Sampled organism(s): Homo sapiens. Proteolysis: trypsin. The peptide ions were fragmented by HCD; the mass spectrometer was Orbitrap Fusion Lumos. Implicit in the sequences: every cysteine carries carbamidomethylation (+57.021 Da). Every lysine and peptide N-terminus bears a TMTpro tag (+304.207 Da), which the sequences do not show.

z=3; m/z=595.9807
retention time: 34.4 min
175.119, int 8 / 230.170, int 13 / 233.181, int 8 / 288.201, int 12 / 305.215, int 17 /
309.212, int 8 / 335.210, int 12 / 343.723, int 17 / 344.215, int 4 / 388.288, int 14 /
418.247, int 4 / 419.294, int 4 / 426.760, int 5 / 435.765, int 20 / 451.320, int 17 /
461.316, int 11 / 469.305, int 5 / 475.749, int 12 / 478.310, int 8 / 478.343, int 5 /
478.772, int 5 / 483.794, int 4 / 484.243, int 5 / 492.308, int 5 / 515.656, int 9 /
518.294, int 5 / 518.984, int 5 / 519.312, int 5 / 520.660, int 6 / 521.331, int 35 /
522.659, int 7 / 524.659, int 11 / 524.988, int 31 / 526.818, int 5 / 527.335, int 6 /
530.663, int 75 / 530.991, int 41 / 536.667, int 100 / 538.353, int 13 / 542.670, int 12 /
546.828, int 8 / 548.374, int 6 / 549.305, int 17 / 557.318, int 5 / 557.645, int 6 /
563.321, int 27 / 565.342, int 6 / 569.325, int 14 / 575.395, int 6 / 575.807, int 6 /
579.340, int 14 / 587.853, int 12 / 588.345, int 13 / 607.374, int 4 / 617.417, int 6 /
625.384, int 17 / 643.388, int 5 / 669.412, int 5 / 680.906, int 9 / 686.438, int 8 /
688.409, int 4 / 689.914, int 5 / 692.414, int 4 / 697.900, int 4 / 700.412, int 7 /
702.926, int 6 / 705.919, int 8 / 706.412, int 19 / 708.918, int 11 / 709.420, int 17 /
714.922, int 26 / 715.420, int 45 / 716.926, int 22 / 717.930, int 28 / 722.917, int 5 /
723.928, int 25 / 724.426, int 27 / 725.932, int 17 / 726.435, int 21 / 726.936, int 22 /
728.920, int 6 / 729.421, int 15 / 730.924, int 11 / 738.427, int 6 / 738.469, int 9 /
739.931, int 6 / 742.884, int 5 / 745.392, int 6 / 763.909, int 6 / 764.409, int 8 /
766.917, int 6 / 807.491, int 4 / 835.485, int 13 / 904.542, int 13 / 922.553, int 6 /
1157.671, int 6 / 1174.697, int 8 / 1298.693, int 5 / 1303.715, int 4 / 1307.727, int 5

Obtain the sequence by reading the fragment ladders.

In neutral form, the 3+ precursor at m/z 595.9807 has a mass of 1784.920 Da.

y ladder (C-terminus first), start = water + proton (19.018):
y1 451.320: +432.302 = K(+304.21)
y2 538.353: +87.033 = S
y3 625.384: +87.031 = S
y4 738.469: +113.085 = L/I
MH+ exceeds the last y ion by 1047.46, corresponding to a gap, left open

b ladder from the N-terminus, baseline proton = 1.007:
b1 461.316: +460.309 = R with the terminal +304.21
b2 617.417: +156.101 = R

Given the precursor mass, the b ion at 617.417 and the y ion at 738.469 break bonds that are 431.05 apart: a gap, left open

Combined: RR<431.05>LSSK. These steps give only the mass of each gap. I and L are not distinguished.

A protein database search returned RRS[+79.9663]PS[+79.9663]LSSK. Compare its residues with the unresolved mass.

431.05 Da is S[+79.9663]PS[+79.9663], whose residues add up to 431.049.
The peptide's calculated mass is 1784.920 Da.

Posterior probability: 95%
Identified fragments: 521.331 is y2-NH3 | 563.321 is precursor-H3PO4³⁺ | 305.215 is intact tag | 451.320 is y1 | 625.384 is y3 | 343.723 is b3-H3PO4²⁺ | 904.542 is y6-H3PO4 | 538.353 is y2 | 475.749 is b5-H3PO4²⁺ | 461.316 is b1 | 738.469 is y4 | 686.438 is b3-H3PO4 | 309.212 is b2²⁺ | 617.417 is b2 | 575.807 is b7-H3PO4²⁺ | 807.491 is y5-H3PO4 | 607.374 is y3-H2O